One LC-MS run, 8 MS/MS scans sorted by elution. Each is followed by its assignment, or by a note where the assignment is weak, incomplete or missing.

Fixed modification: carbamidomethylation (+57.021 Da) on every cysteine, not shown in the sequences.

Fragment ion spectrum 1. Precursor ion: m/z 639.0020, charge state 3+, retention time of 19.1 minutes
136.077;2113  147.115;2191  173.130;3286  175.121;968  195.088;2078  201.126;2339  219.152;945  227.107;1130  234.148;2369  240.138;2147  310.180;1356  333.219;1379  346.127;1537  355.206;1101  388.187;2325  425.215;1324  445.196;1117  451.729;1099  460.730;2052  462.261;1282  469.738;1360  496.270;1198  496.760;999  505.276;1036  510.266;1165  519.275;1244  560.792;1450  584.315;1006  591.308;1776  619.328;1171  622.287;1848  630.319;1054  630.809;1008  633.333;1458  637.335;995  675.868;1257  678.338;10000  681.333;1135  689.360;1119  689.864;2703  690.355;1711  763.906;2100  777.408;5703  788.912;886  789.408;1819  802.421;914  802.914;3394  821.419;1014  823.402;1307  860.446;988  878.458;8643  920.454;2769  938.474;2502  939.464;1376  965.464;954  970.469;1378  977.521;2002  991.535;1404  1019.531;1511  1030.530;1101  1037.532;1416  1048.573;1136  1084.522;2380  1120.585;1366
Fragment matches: 147.115 [y1], 173.130 [int. VT-CO], 201.126 [int. VT], 234.148 [y2], 240.138 [b2-H2O], 333.219 [y3], 346.127 [int. SEE], 425.215 [b7-H2O++], 445.196 [int. VSEE], 460.730 [b8-H2O++], 462.261 [y4], 469.738 [b8++], 510.266 [b9-H2O++], 519.275 [b9++], 560.792 [b10-H2O++], 591.308 [y5], 619.328 [b11++], 633.333 [p-NH3+++], 637.335 [b5], 678.338 [y6], 777.408 [y7], 860.446 [y8-H2O], 878.458 [y8], 920.454 [b8-H2O], 938.474 [b8], 977.521 [y9], 1019.531 [b9-H2O], 1030.530 [y10-H2O], 1037.532 [b9], 1048.573 [y10], 1120.585 [b10-H2O]
Peptide: EKLEHETAVTVSEEVSK (confident, 99%)
Explained intensity: 60%; Cleavage: one end was not made by the enzyme

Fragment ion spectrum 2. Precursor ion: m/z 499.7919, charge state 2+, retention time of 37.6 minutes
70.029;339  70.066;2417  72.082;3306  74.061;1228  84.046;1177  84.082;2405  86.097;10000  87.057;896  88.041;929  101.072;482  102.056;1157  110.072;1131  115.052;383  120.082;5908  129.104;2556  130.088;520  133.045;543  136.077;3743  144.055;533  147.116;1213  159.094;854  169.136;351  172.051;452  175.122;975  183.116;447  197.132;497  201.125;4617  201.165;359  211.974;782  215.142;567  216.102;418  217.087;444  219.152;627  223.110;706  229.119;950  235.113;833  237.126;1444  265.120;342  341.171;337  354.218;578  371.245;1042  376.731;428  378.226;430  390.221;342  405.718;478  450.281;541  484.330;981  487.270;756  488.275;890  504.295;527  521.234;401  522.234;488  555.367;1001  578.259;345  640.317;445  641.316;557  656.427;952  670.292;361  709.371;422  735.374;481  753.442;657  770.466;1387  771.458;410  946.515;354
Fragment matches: 70.066 [immonium P], 72.082 [immonium V], 74.061 [immonium T], 86.097 [immonium L/I], 87.057 [immonium N], 88.041 [a1], 175.122 [y1], 201.125 [a2], 229.119 [b2], 354.218 [y3-NH3], 371.245 [y3], 376.731 [y7-H2O++], 484.330 [y4], 555.367 [y5], 656.427 [y6], 753.442 [y7-NH3], 770.466 [y7]
Peptide: DLNTALPVR (likely, 75%)

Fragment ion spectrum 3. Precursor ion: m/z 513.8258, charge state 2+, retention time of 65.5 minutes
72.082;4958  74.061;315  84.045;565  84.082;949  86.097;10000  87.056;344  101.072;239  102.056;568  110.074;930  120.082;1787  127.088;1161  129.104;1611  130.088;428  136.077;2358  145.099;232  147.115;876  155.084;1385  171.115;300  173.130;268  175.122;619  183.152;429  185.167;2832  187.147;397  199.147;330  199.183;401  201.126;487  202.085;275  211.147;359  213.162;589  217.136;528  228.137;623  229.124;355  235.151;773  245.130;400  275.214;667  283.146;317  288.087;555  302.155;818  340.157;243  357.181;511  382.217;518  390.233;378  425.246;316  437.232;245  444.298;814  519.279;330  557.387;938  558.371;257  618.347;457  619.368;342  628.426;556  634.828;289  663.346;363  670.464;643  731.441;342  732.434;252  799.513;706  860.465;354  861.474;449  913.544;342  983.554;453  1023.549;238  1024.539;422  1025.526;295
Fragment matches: 72.082 [immonium V], 84.045 [immonium E-H2O], 86.097 [immonium L/I], 87.056 [immonium N], 102.056 [immonium E], 175.122 [y1], 228.137 [b2], 340.157 [b3-NH3], 357.181 [b3], 444.298 [y4], 557.387 [y5], 670.464 [y6], 799.513 [y7], 913.544 [y8]
Peptide: LNELIGLVR (probable, 85%)
Explained intensity: 42%; Cleavage: one end was not made by the enzyme

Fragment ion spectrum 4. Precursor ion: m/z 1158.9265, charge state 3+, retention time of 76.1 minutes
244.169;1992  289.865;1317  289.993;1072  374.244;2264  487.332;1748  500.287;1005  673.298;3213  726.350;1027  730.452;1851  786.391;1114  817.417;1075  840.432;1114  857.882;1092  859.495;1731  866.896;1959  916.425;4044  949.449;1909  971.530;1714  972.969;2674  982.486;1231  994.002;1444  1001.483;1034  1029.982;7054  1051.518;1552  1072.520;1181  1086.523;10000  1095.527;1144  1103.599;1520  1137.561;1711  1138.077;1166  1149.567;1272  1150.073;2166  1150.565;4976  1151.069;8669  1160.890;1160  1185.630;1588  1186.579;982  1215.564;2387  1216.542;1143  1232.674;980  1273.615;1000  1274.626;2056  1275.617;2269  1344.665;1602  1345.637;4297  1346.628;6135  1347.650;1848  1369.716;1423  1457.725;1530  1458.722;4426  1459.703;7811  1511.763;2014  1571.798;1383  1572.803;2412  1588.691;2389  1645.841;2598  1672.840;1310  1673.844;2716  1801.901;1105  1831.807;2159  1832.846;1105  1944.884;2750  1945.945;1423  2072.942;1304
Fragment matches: 500.287 [y4], 971.530 [y9], 982.486 [b17++], 1072.520 [b19-H2O++], 1086.523 [y10], 1150.073 [y21++], 1150.565 [y21++ isotope], 1151.069 [y21++ 2nd isotope], 1185.630 [y11], 1186.579 [b21-NH3++], 1511.763 [y14], 1672.840 [y30-NH3++], 1832.846 [b16-NH3], 1945.945 [b17-H2O]
Peptide: IEIHEQEAILHNFSSTNPTQVN(deam)GSVIDEPVR (possible, 60%)

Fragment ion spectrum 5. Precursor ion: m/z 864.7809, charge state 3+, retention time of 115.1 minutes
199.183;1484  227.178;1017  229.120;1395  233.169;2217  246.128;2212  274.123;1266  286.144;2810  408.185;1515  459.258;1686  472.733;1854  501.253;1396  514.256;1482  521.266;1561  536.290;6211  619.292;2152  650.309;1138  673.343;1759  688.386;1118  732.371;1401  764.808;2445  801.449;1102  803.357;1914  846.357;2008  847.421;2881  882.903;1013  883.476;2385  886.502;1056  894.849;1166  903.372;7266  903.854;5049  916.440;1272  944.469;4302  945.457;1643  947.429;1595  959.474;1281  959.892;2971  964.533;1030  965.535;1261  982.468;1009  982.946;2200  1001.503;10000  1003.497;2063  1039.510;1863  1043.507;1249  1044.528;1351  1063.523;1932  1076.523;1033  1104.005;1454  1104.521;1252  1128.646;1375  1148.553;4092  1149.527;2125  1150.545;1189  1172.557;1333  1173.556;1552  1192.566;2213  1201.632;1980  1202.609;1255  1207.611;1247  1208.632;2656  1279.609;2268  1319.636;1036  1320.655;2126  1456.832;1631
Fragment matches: none made
Peptide: unassigned

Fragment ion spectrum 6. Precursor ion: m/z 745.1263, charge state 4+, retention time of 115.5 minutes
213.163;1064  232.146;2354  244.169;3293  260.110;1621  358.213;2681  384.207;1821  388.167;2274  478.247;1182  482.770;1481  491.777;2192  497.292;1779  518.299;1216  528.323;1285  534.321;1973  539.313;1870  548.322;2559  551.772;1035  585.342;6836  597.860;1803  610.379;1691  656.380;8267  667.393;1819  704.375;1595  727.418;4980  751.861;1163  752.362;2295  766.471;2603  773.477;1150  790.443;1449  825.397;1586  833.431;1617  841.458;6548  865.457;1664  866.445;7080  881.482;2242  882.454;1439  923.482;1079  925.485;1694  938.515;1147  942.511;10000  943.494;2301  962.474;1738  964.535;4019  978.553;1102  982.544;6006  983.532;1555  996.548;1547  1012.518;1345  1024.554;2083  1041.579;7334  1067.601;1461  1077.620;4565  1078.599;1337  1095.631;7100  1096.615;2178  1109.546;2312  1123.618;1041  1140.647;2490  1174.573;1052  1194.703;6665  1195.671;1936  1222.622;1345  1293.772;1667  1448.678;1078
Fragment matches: 232.146 [y2], 478.247 [b8++], 751.861 [y13++], 825.397 [y14++], 865.457 [y7], 1174.573 [y10]
Peptide: VDDKVNFHFILFNN(deam)VDGHLYELDGR (unlikely, 30%); else VDDKVNFHFILFN(deam)NVDGHLYELDGR (unlikely, 25%)
The doubt is over which residue is modified.

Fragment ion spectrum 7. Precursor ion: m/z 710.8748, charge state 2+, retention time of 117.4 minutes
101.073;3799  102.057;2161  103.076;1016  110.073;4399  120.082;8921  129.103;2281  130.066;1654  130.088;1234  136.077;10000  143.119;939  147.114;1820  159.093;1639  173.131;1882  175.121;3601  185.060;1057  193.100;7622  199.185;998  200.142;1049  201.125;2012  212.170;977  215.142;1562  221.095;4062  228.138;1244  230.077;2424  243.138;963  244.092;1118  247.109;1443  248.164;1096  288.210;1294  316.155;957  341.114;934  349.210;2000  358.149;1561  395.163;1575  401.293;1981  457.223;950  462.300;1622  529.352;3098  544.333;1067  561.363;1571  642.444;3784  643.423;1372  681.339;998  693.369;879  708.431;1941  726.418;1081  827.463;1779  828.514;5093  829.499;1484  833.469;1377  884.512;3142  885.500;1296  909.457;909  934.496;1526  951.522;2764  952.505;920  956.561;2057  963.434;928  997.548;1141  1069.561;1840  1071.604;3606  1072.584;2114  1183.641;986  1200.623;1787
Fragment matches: 101.073 [immonium Q], 102.057 [immonium E], 136.077 [immonium Y], 159.093 [immonium W], 175.121 [y1], 193.100 [a2], 221.095 [b2], 288.210 [y2], 401.293 [y3], 529.352 [y4], 642.444 [y5], 828.514 [y6], 956.561 [y7], 1071.604 [y8], 1183.641 [y9-NH3]
Peptide: GYEDQWLQLLR (confident, 99%)
Explained intensity: 40%; Cleavage: one end was not made by the enzyme

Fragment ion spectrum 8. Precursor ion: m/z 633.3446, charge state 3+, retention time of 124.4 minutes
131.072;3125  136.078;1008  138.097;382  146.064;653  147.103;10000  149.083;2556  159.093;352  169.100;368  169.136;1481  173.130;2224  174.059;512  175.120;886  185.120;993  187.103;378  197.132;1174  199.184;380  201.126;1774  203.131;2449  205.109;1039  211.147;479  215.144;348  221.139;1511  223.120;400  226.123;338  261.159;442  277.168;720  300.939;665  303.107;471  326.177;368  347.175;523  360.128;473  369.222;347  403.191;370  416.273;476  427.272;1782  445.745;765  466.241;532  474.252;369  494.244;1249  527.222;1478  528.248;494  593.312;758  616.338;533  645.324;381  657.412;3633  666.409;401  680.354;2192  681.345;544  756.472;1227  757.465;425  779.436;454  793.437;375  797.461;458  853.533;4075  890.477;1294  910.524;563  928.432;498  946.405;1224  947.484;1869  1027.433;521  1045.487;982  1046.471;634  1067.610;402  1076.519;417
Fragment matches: 159.093 [immonium W], 175.120 [y1], 427.272 [y8++], 657.412 [y6], 756.472 [y7], 853.533 [y8], 946.405 [b10], 1045.487 [b11], 1067.610 [y10]
Peptide: AGFGSPAGWDVPVGALIQR (probable, 90%)
Explained intensity: 21%; Cleavage: one end was not made by the enzyme

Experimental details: Biological source: Homo sapiens. Conditions of this sample: strain: HK-2; material: cells. Digestion of the proteins employed trypsin. Fragment spectra were generated by HCD and measured on Q Exactive.